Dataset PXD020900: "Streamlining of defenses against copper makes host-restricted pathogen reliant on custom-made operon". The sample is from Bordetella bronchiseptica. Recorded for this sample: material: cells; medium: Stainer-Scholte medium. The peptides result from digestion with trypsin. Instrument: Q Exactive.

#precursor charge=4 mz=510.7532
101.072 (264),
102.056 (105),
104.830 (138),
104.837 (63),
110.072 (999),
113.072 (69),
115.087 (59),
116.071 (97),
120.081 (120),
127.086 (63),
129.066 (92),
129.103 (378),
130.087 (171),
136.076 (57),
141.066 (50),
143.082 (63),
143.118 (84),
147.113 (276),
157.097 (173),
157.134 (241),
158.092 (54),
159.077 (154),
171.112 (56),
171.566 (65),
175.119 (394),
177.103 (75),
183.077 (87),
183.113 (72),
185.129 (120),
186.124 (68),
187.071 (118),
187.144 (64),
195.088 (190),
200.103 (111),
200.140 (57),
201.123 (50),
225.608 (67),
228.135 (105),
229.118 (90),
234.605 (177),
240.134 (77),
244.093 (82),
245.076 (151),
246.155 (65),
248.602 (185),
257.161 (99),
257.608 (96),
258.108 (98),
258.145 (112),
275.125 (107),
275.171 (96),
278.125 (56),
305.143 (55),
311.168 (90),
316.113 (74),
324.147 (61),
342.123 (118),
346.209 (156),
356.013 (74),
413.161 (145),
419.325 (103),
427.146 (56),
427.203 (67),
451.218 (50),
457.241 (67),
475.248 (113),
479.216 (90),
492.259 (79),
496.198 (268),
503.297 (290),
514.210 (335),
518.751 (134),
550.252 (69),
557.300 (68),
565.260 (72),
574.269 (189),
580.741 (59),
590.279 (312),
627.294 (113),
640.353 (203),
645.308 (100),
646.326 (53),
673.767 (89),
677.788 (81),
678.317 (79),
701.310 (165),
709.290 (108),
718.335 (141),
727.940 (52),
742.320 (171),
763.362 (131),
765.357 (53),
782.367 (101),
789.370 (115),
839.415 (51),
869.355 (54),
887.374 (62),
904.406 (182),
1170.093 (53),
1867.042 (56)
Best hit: GFHHAVNIQGSDHHGTVAR
Confidence: 0.90
Other possibilities: none in contention
Mods: none; Chemical formula: C87H130N32O26; Calculated monoisotopic mass: 2038.9834 Da; Precursor error: +0.1 ppm; Intensity explained: 27%; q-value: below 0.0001; Protein: Arginine--tRNA ligase (argS, Q7WDQ0); Position in protein: 336-354; Protein's organism: Bordetella bronchiseptica; Neutral mass: 2038.984 Da
Labelled peaks:
| m/z | ion |
|---|---|
| 110.072 | immonium H |
| 175.119 | y1 |
| 503.297 | y5 |
| 101.072 | immonium Q |
| 640.353 | y6 |
| 574.269 | y11-NH3(2+) |
| 518.751 | y10(2+) |
| 763.362 | b7 |
| 120.081 | immonium F |
| 258.145 | GTV internal |
| 479.216 | b4 |
| 240.134 | GTV-H2O internal |
| 177.103 | a2 |
| 550.252 | b5 |
| 246.155 | y2 |
| 324.147 | b3-H2O |
| 158.092 | y1-NH3 |
| 451.218 | a4 |
Probably mixed in: HGM(+15.99)ATLDAQDEAQK [z=3] - y1 147.113, b2 195.088, y2 275.171, b3 342.123, y3 346.209, b4 413.161, b5 514.210, y5 590.279, b6 627.294, y6 718.335, b7 742.320, y7 789.370, y8 904.406